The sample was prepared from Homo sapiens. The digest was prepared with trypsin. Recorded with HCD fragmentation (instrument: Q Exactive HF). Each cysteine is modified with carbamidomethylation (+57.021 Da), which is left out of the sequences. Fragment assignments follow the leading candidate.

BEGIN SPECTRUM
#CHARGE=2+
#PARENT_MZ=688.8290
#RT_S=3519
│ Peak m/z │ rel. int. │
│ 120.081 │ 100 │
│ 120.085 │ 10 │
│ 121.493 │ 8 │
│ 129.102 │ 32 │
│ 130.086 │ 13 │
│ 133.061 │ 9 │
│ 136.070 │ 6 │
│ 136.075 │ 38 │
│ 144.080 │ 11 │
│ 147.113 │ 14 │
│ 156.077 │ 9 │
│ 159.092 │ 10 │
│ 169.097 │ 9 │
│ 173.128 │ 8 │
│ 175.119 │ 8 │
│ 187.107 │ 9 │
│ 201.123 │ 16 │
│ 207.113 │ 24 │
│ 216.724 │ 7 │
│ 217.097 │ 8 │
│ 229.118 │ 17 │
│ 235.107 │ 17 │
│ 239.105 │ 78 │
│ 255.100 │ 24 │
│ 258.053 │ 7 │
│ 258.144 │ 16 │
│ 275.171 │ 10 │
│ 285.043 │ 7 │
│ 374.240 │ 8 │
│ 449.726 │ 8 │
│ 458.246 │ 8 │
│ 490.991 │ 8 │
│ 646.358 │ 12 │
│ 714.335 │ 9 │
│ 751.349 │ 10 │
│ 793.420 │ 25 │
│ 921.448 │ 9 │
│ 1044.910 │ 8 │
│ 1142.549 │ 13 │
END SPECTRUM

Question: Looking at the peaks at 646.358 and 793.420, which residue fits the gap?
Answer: Here the gap is 147.062, a match for phenylalanine (F) with its residue mass of 147.068.

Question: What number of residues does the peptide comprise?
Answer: 12 residues.

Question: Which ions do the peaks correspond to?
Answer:
147.11  y1 +K
275.17  y2 +Q
374.24  y3 +V
646.36  y6 +NSA
793.42  y7 +F
1142.55  y10 +DSF
235.11  b2 +FS
129.10  y1-18
130.09  y1-17
258.14  y2-17
217.10  b2-18
207.11  a2
120.08  imm(F)

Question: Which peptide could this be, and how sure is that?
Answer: FSDSFFNSAVQK, 99%

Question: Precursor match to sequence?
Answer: A theoretical m/z of 688.8277 puts the error at +1.9 ppm.

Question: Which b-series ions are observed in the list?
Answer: b2.